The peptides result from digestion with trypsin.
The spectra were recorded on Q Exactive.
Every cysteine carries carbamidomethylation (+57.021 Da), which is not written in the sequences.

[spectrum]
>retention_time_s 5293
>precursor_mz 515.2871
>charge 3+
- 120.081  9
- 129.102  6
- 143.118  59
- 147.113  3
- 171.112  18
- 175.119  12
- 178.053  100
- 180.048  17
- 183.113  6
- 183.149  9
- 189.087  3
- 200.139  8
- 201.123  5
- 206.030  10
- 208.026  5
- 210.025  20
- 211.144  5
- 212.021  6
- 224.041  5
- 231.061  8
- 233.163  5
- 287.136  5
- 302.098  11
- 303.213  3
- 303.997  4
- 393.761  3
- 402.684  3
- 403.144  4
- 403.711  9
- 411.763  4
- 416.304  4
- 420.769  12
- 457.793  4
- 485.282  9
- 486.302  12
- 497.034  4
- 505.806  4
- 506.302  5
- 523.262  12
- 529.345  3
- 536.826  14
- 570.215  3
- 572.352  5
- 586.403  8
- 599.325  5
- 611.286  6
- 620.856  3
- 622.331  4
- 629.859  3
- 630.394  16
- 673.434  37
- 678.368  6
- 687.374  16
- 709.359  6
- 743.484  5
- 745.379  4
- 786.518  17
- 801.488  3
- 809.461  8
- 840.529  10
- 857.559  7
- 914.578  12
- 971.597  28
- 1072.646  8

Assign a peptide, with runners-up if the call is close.
AVDDATGGAISAVLKR
Chance of being right: 0.99
Lower-ranked matches: -

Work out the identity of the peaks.
ion	m/z
a2	143.12
b2	171.11
y1	175.12
int IS-H2O	183.11
y3-NH3++	200.14
int IS	201.12
int DD	231.06
int ATGG	287.14
int DDA	302.10
y2	303.21
y7++	393.76
int DDAT	403.14
y8-NH3++	420.77
y9++	457.79
y10++	486.30
y11++	536.83
y5	586.40
y13-H2O++	620.86
y13++	629.86
y6	673.43
y14-H2O++	678.37
y14++	687.37
y7	786.52
y8-NH3	840.53
y8	857.56
y9	914.58
y10	971.60
y11	1072.65

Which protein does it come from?
Cytosol aminopeptidase (pepA, O68822), residues 34 to 49.